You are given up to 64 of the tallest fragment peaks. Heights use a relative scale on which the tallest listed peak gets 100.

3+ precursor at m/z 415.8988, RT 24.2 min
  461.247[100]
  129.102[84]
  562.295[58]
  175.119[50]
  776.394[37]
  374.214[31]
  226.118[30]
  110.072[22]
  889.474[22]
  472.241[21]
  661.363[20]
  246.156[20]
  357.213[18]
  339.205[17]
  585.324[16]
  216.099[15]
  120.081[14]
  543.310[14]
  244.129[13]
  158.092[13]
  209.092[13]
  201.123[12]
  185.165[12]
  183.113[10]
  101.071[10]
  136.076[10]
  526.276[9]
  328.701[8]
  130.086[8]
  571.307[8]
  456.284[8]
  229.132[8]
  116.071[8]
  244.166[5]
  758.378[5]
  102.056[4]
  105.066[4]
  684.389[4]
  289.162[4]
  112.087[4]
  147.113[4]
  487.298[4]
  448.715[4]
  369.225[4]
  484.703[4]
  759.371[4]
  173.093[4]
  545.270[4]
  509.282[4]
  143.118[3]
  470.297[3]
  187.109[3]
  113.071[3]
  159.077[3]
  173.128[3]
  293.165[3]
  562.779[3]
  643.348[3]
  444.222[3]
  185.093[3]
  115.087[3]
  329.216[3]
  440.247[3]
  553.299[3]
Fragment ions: 175.119 -> y1 +R | 246.156 -> y2 +A | 374.214 -> y3 +Q | 461.247 -> y4 +S | 562.295 -> y5 +T | 661.363 -> y6 +V | 776.394 -> y7 +D | 889.474 -> y8 +L | 357.213 -> b3 +IDK | 470.297 -> b4 +L | 585.324 -> b5 +D | 293.165 -> b5(2+) | 684.389 -> b6 +V | 158.092 -> y1-NH3 | 229.132 -> y2-NH3 | 444.222 -> y4-NH3 | 545.270 -> y5-NH3 | 643.348 -> y6-H2O | 758.378 -> y7-H2O | 339.205 -> b3-H2O | 201.123 -> a2 | 329.216 -> a3 | 216.099 -> internal SQ | 244.129 -> internal DK | 456.284 -> internal KLDV | 472.241 -> internal DKLD | 101.071 -> imm(Q) | 112.087 -> imm(R-NH3)
Match: IDKLDVTSQAR - confident, 99%
Chemical formula: C52H92N16O19
Monoisotopic mass: 1244.6725 Da
Precursor mass error: +1.7 ppm
Explained intensity: 61%
Bonds covered: 8 of 10
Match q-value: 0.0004
Neutral mass: 1244.675 Da
Residues the ladder does not order: I1-K3

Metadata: Protease: trypsin. Which instrument and fragmentation? Q Exactive HF and HCD.